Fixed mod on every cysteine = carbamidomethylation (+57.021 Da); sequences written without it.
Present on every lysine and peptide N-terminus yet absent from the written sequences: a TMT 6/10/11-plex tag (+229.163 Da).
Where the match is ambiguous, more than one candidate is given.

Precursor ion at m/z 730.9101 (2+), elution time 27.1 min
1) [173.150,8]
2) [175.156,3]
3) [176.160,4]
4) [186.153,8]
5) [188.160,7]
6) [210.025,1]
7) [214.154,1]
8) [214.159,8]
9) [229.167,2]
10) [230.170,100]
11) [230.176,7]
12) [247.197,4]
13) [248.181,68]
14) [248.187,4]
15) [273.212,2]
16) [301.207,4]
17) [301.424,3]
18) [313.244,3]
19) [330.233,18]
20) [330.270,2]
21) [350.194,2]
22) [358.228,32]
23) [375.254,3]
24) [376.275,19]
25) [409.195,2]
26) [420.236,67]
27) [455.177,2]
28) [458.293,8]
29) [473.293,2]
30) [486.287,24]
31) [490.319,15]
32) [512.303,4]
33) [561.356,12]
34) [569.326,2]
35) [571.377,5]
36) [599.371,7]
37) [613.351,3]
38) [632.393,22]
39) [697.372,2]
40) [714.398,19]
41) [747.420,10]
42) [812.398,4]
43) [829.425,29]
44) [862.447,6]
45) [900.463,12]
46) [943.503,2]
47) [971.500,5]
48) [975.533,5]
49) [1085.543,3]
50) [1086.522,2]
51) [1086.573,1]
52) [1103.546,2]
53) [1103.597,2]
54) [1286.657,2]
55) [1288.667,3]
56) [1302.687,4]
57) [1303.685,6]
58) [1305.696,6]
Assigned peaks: y1 +K at 376.28, y2 +N at 490.32, y3 +A at 561.36, y4 +A at 632.39, y5 +D at 747.42, y6 +D at 862.45, y7 +L at 975.53, y8 +Q at 1103.60, b1 +Q at 358.23, b2 +Q at 486.29, b3 +L at 599.37, b4 +D at 714.40, b5 +D at 829.43, b6 +A at 900.46, b7 +A at 971.50, b8 +N at 1085.54, y2-17 at 473.29, y8-17 at 1086.57, b4-17 at 697.37, b5-17 at 812.40, a1 at 330.23, a2 at 458.29, a3 at 571.38, a7 at 943.50, whole tag at 230.17
Possible peptides: {"QQLDDAANK": "99%"}
Molecular formula: C56[13C]8H107N15[15N]2O21; Theoretical neutral mass: 1459.8037 Da; Bonds covered: 8 of 8; Taxon: Mus musculus

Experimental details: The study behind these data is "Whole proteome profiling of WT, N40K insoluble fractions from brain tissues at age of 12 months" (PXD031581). The sample was sourced from Mus musculus. Peptides were produced with trypsin as the protease. Mass spectrometer Q Exactive HF, fragmentation HCD.